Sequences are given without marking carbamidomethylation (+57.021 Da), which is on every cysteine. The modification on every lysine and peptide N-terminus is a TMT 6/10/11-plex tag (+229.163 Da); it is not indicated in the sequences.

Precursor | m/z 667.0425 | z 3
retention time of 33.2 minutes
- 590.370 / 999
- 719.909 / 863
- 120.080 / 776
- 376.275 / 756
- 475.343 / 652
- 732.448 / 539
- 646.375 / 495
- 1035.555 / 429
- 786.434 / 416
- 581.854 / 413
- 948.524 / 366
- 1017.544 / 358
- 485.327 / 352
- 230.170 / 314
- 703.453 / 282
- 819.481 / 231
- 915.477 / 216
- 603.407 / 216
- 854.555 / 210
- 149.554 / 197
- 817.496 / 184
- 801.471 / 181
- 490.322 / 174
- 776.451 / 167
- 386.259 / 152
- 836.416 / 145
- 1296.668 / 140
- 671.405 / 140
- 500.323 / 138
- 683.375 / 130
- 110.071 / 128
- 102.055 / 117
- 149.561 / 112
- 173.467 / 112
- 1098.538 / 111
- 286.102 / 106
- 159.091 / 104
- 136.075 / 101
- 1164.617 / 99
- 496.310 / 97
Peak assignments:
y1+: 376.275
y2+: 475.343
y3+: 590.370
y4+: 703.453
y5+: 817.496
b2+: 490.322
b3+: 603.407
b4+: 732.448
b5+: 819.481
b6+: 948.524
b7+: 1035.555
b9+: 1296.668
b5-H2O+: 801.471
b7-H2O+: 1017.544
b8-H2O+: 1164.617
imm(E): 102.055
imm(F): 120.080
intact tag: 230.170
ID: LFLESESFNIDVK (confidence 0.99)
PTMs: only the fixed ones
Calculated monoisotopic mass: 1998.1079 Da
Share of listed intensity explained: 58%
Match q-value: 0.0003
Species: Chaetomium thermophilum
Neutral mass: 1998.106 Da
Residues whose order the peaks leave open: L1-F2

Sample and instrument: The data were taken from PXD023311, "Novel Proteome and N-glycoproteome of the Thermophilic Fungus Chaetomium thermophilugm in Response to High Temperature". Taxon: Thermochaetoides thermophila. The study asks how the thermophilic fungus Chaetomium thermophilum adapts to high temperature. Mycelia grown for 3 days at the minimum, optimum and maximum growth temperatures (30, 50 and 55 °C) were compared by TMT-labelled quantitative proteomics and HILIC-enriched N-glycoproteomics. The protease used was trypsin. Acquisition details: instrument Q Exactive Plus, fragmentation HCD.